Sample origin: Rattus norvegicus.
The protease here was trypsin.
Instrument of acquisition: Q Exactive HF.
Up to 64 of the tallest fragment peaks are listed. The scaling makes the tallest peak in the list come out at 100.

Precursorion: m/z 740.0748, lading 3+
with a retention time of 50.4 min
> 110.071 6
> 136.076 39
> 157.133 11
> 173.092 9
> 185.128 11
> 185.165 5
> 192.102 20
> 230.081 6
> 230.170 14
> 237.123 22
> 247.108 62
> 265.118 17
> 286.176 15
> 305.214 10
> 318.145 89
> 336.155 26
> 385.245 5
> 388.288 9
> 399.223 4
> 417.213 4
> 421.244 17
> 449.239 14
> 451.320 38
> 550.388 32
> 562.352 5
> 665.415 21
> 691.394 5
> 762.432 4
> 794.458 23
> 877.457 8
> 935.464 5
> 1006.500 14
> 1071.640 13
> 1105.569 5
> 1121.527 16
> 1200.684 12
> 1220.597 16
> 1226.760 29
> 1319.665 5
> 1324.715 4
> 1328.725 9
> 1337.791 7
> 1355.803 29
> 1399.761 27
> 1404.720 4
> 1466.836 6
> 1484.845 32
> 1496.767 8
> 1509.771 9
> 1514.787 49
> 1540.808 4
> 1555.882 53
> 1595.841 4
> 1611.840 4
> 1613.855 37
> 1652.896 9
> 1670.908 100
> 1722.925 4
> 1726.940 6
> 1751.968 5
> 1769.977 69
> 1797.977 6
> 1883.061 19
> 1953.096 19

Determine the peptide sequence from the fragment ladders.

The 3+ precursor at m/z 740.0748 corresponds to a neutral mass of 2217.203 Da.

Series: y; read from: C-terminus; start: water plus a proton (19.018):
y1 451.320: +432.302 = K(+304.21)
y2 550.388: +99.068 = V
y3 665.415: +115.027 = D
y4 794.458: +129.043 = E
y5 1226.760: +432.302 = K(+304.21)
y6 1355.803: +129.043 = E
y7 1484.845: +129.042 = E
y8 1555.882: +71.037 = A
y9 1670.908: +115.026 = D
y10 1769.977: +99.069 = V
y11 1883.061: +113.084 = L/I
From: last y ion; to: whole peptide (MH+); difference: 335.15 = a gap, left open

b ions read from the N-terminal end; the starting point is a proton (1.007):
b2 265.118: +264.111 = a gap, perhaps T + Y
b3 336.155: +71.037 = A
b4 449.239: +113.084 = L/I

From these steps alone: (264.111 Da)ALVDAEEK[TMTpro]EDVK[TMTpro]. Leu and Ile weigh the same, so both are written L.

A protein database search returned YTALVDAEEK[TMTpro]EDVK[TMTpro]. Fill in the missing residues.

- YT: calculated 264.111, observed 264.111
Calculated mass 2217.203 Da; observed 2217.203 Da.

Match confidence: very strong, 99%
Fragment ions: {"y9": 1670.908, "b3-18": 318.145, "y10": 1769.977, "b2-18": 247.108, "y8": 1555.882, "Imm-Y": 136.076, "y1": 451.320, "y7": 1484.845, "y2": 550.388, "y6": 1355.803, "y5": 1226.760, "b3": 336.155, "y4": 794.458, "a2": 237.123, "y3": 665.415, "y11": 1883.061, "a4": 421.244, "b2": 265.118, "internal TAL": 286.176, "b4": 449.239, "internal AL-28": 157.133, "internal AL": 185.128, "whole tag": 305.214, "y9-18": 1652.896, "internal TA": 173.092, "y6-18": 1337.791, "y7-18": 1466.836, "y10-18": 1751.968, "internal EEK[TMTpro]": 691.394, "internal TALV": 385.245, "internal EK[TMTpro]": 562.352, "internal ALVD": 399.223, "internal AEEK[TMTpro]": 762.432}